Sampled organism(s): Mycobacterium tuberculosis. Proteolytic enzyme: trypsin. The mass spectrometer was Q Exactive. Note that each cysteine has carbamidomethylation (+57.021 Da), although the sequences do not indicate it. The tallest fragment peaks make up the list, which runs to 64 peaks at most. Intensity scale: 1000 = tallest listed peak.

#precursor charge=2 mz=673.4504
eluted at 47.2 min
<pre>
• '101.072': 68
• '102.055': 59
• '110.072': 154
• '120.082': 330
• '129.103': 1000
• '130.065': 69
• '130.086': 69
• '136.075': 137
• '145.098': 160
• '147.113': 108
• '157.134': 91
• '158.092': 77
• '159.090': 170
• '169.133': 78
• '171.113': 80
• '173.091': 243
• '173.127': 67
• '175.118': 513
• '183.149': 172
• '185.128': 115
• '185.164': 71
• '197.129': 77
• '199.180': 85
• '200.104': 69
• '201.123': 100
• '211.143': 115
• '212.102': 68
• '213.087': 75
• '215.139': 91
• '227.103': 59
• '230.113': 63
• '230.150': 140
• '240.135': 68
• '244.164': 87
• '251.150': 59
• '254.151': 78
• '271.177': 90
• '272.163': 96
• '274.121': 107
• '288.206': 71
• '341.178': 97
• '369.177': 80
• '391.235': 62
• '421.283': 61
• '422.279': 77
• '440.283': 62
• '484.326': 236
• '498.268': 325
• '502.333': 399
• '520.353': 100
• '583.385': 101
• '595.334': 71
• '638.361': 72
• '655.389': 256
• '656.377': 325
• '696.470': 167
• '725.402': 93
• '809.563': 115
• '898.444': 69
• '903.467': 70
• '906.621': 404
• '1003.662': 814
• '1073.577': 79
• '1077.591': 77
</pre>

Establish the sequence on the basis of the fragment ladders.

Since the precursor at m/z 673.4504 has charge 2+, its neutral mass is 1344.886 Da.

For the y series, read from the C-terminus and start from water plus a proton (19.018):
y1 175.118: +156.100 = R
y2 288.206: +113.088 = L/I
y4 484.326: +196.120 = a gap (could be P + V, in either order)
y5 583.385: +99.059 = V
y6 696.470: +113.085 = L/I
y7 809.563: +113.093 = L/I
y8 906.621: +97.058 = P
y9 1003.662: +97.041 = P
Whole peptide (MH+) minus the last y ion: 342.23 = an unresolved gap

The b series goes from the N-terminus, and its starting value is a proton (1.007):
b2 215.139: +214.132 = a gap (could be L/I + T, in either order)
b4 440.283: +225.144 = a gap (could be K + P, in either order)

From b 215.139, y 1003.662 and the neutral mass: 128.10 = K

So far the sequence reads [214.132]KPPLLV[196.120]LR, with masses in place of the unread parts. Mass does not tell L from I, so L stands for either.

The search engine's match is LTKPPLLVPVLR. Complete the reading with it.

LT weighs 214.132, for the gap of 214.132.
PV weighs 196.121, for the gap of 196.120.
Peptide mass: 1344.886 Da (calculated).

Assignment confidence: secure
Fragment matches:
ion	m/z
y9	1003.662
y1	175.118
y8	906.621
y9++	502.333
y4	484.326
y6	696.470
y7	809.563
y5	583.385
b2	215.139
y2-NH3	271.177
b4-H2O	422.279
y1-NH3	158.092
b2-H2O	197.129
y2	288.206
b4	440.283